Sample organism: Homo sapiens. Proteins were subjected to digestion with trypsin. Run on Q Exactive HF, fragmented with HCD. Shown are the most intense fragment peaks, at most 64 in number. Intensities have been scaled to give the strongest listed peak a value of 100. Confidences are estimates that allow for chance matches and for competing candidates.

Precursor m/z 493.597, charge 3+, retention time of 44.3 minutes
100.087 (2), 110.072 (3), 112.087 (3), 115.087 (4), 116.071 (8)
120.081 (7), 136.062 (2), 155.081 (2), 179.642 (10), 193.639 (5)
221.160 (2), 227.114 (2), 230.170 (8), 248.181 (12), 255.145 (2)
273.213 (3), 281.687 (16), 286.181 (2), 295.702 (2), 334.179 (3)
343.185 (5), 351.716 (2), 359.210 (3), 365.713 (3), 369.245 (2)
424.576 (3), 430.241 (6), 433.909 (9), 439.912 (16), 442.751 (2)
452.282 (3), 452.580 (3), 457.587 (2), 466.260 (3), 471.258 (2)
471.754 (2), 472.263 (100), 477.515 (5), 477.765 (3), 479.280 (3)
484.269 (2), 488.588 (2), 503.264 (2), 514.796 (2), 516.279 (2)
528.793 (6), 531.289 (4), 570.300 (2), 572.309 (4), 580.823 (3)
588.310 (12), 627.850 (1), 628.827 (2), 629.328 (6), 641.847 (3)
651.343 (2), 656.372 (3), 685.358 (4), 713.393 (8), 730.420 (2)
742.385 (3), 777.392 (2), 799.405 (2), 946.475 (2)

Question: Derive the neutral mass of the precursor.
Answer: (m/z − 1.00728) × 3 = 1477.769 Da.

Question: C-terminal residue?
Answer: Proline, P.

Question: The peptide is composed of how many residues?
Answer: A total of 12 residues.

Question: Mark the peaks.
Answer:
* 116.071 = y1 +P
* 430.241 = y4 +ASR
* 531.289 = y5 +T
* 588.310 = y6 +G
* 685.358 = y7 +P
* 343.185 = y7(2+)
* 742.385 = y8 +G
* 799.405 = y9 +G
* 946.475 = y10 +F
* 193.639 = b1(2+) +[+229.1629]-R
* 255.145 = y2-NH3
* 570.300 = y6-H2O
* 334.179 = y7-H2O(2+)
* 516.279 = b2-NH3
* 730.420 = b5-CH4SO
* 777.392 = b5-NH3
* 472.263 = precursor-CH4SO(3+)
* 112.087 = R-NH3 immonium
* 120.081 = F immonium
* 230.170 = intact tag

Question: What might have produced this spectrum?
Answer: [+229.1629]-RM[+15.9949]FGGPGTASRP
Match confidence: confident

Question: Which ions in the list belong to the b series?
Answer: b1.